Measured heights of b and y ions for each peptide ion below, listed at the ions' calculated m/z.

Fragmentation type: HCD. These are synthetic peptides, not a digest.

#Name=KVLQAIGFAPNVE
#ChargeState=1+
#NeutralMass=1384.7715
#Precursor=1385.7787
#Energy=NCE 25
No.	Peak m/z	height	assignment
1	458.225	8	y4
2	469.313	1	b4
3	529.262	2	y5
4	540.350	6	b5
5	653.434	28	b6
6	710.456	7	b7
7	846.436	4	y8
8	857.524	30	b8
9	917.473	3	y9
10	928.561	100	b9
11	1025.614	2	b10
12	1139.657	5	b11
13	1158.615	3	y11
14	1238.726	20	b12

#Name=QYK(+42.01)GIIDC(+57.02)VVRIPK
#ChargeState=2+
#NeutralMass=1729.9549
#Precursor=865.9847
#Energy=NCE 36
No.	Peak m/z	height	assignment
1	147.113	6	y1
2	244.166	44	y2
3	292.129	14	b2
4	462.235	27	b3
5	513.351	24	y4
6	612.419	18	y5
7	711.488	6	y6
8	871.518	84	y7
9	986.545	63	y8
10	1099.629	82	y9
11	1212.713	21	y10
12	1269.735	100	y11
13	1439.840	36	y12

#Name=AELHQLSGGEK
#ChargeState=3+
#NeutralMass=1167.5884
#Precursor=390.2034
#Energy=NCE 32
No.	Peak m/z	height	assignment
1	147.113	71	y1
2	195.603	1	y4^2
3	201.087	38	b2
4	239.119	3	y5^2
5	276.155	17	y2
6	290.148	1	b5^2
7	314.171	1	b3
8	333.177	30	y3
9	390.198	93	y4
10	428.220	100	y8^2
11	451.230	14	b4
12	477.230	92	y5
13	484.762	15	y9^2
14	549.283	6	y10^2
15	579.289	18	b5
16	590.314	48	y6
17	692.373	3	b6
18	718.373	49	y7
19	855.432	13	y8

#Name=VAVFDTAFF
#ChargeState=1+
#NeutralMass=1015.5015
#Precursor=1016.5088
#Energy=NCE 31
No.	Peak m/z	height	assignment
1	166.086	4	y1
2	171.113	100	b2
3	270.181	97	b3
4	313.155	47	y2
5	384.192	3	y3
6	417.250	14	b4
7	485.239	1	y4
8	532.277	22	b5
9	633.324	21	b6
10	704.361	21	b7
11	851.430	2	b8

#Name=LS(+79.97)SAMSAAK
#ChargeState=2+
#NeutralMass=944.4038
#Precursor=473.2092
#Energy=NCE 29
No.	Peak m/z	height	assignment
1	147.113	53	y1
2	218.150	39	y2
3	281.090	25	b2
4	289.187	38	y3
5	376.219	79	y4
6	507.260	84	y5
7	578.297	69	y6
8	665.329	100	y7
9	832.327	45	y8

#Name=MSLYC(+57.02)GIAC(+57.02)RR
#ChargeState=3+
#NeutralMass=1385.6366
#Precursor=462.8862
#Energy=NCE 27
No.	Peak m/z	height	assignment
1	175.119	2	y1
2	219.080	5	b2
3	366.700	2	y6^2
4	446.716	8	y7^2
5	528.247	27	y8^2
6	584.789	44	y9^2
7	628.305	100	y10^2

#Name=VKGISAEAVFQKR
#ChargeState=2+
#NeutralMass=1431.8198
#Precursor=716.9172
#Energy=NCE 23
No.	Peak m/z	height	assignment
1	175.119	23	y1
2	228.171	32	b2
3	285.192	7	b3
4	303.214	6	y2
5	398.276	22	b4
6	431.272	7	y3
7	485.308	8	b5
8	518.283	3	y9^2
9	556.345	14	b6
10	574.825	6	y10^2
11	578.341	23	y4
12	603.336	100	y11^2
13	667.383	69	y12^2
14	677.409	16	y5
15	685.388	16	b7
16	748.446	31	y6
17	756.425	8	b8
18	855.493	10	b9
19	877.489	31	y7
20	948.526	30	y8
21	1002.562	3	b10
22	1035.558	99	y9
23	1130.620	4	b11
24	1148.642	9	y10
25	1205.664	81	y11
26	1258.715	9	b12